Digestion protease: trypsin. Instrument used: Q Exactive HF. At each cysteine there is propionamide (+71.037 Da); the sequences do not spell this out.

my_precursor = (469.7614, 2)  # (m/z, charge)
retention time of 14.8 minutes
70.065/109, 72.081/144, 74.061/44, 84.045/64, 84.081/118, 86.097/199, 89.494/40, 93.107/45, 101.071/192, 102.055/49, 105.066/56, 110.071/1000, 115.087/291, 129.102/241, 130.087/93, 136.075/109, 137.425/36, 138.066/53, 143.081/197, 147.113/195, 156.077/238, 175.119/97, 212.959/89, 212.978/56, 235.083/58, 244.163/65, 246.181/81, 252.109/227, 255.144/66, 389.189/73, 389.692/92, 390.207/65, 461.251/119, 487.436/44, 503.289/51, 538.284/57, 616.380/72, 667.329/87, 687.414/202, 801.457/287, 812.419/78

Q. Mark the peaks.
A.
84.045	Imm-Q-NH3
86.097	Imm-L/I
101.071	Imm-Q
110.071	Imm-H
175.119	y1
235.083	b2-NH3
252.109	b2
390.207	y3
461.251	precursor-NH3(2+)
503.289	y4
616.380	y5
687.414	y6
801.457	y7

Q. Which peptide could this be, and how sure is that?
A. HNALLSQR (99%)

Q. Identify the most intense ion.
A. The ion Imm-H accounts for m/z 110.071: the immonium ion of histidine.

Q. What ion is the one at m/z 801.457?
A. For m/z 801.457, the assignment is y7: the last 7 residues (NALLSQR), charge 1+.